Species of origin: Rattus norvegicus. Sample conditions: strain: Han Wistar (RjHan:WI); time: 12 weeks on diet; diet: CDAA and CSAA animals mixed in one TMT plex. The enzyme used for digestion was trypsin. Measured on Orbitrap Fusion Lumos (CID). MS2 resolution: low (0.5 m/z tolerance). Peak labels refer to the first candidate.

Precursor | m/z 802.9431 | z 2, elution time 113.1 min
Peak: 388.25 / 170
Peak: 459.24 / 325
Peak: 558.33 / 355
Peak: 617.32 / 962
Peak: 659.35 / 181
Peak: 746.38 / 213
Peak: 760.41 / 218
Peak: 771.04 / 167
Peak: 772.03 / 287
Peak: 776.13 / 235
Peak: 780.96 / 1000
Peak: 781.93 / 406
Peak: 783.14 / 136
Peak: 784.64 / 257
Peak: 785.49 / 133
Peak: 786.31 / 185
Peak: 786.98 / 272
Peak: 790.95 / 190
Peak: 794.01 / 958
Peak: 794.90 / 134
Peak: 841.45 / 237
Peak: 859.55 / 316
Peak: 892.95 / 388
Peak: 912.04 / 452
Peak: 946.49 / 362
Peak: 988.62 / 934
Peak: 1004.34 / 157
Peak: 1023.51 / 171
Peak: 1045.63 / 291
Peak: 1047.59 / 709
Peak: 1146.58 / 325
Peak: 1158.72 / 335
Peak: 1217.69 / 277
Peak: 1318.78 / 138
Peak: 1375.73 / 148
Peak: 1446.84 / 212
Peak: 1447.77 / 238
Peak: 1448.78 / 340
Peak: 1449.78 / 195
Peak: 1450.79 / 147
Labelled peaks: 617.32 -> y(6), 746.38 -> y(7) +E, 946.49 -> y(9) +TV, 1047.59 -> y(10) +T, 1146.58 -> y(11) +V, 1217.69 -> y(12) +A, 1318.78 -> y(13) +T, 388.25 -> b(2) +[TMT6plex]-GT, 459.24 -> b(3) +A, 558.33 -> b(4) +V, 659.35 -> b(5) +T, 760.41 -> b(6) +T, 859.55 -> b(7) +V, 988.62 -> b(8) +E, 1045.63 -> b(9) +G, 1158.72 -> b(10) +I, 841.45 -> b(7)-H2O, 794.01 -> prec-H2O++
Likeliest peptide: [TMT6plex]-GTAVTTVEGIGNTR
Confidence: 99%
Elemental formula: C64[13C]4H118N19[15N]O24 | Mass error: -1.0 ppm | Share of listed intensity explained: 56% | Protein: Aldehyde oxidase 1 (Aox1, Q9Z0U5) | Position in protein: 82-95 | Protein's organism: Rattus norvegicus | Cleavage: one end was not made by the enzyme | Stretches of unproven order: G11-R14